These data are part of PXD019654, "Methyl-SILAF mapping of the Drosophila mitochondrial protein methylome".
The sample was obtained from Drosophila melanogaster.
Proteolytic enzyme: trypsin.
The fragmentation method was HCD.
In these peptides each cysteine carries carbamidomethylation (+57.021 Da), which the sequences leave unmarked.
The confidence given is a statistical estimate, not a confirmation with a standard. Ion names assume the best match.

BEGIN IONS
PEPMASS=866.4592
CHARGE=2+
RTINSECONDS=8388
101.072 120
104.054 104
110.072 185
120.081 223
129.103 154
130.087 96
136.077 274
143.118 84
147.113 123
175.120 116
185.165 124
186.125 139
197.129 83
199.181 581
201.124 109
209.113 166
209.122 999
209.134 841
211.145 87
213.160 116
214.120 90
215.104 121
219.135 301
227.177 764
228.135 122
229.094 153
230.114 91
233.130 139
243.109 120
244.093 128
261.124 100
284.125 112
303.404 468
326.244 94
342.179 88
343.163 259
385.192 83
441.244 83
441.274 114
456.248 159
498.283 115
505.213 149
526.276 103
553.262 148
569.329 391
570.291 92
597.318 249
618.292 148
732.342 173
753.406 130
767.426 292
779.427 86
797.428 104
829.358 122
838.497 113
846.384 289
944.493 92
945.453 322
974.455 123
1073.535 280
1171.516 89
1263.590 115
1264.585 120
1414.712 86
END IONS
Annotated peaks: 219.135 = y2; 227.177 = b2; 326.244 = b3; 441.274 = b4; 569.329 = b5; 797.428 = b7; 944.493 = b8; 1073.535 = b9; 1414.712 = b12; 201.124 = y2-H2O; 779.427 = b7-H2O; 199.181 = a2; 342.179 = internal-LNN; 343.163 = internal-VDQ; 441.244 = internal-LNNV; 456.248 = internal-IVDQ; 505.213 = internal-PMFE; 732.342 = internal-PMFELN; 101.072 = immonium Q; 104.054 = immonium M; 120.081 = immonium F
First choice: LIVDQPMFELNNVLS [almost certain]
Modified residues: none; Chemical formula: C78H126N18O24S; Theoretical neutral mass: 1730.8913 Da; Precursor error: +7.2 ppm; Share of listed intensity explained: 36%; Bond coverage: 9 of 14; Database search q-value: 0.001; Protein match: FAD-dependent oxidoreductase domain-containing protein 1 homolog (l(2)37Bb, Q9VJ10); Organism: Drosophila melanogaster; Precursor neutral mass: 1730.904 Da; Order not fixed by the main ion series: P6-M7, L10-N12, L14-S15